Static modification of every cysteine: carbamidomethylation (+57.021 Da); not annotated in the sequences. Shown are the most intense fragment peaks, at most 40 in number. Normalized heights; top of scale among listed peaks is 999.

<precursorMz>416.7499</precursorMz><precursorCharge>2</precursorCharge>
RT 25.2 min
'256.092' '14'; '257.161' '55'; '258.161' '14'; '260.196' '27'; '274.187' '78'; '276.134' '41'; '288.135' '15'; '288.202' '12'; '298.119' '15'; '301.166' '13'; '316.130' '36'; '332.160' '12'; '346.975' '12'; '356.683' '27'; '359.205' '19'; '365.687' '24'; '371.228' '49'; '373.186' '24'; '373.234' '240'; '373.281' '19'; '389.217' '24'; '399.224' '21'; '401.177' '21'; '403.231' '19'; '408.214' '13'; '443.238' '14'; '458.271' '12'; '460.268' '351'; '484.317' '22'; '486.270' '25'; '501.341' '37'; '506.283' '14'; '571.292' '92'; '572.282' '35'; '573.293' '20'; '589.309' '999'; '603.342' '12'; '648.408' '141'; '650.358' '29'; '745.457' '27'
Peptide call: SPFQILK (near certain, 99%)
Molecular formula: C40H65N9O10
Cleavages seen: 5 of 6
Observed mass: 831.485 Da
Identified fragments: 373.23 y6++; 648.41 y5; 501.34 y4; 745.46 y6; 260.20 y2; 486.27 internal PFQI; 389.22 internal FQI; 373.19 internal PFQ; 484.32 y4-NH3; 373.28 y3; 332.16 b3

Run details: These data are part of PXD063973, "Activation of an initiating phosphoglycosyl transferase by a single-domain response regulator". Sample source (organism): Myxococcus xanthus DK 1622. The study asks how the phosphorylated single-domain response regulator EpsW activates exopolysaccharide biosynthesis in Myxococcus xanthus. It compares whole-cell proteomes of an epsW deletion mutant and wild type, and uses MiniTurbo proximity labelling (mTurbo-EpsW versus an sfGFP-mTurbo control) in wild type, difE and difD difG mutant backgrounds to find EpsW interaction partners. Digestion of the proteins employed trypsin. The fragmentation method was HCD, and the measurements were made on Orbitrap Exploris 480.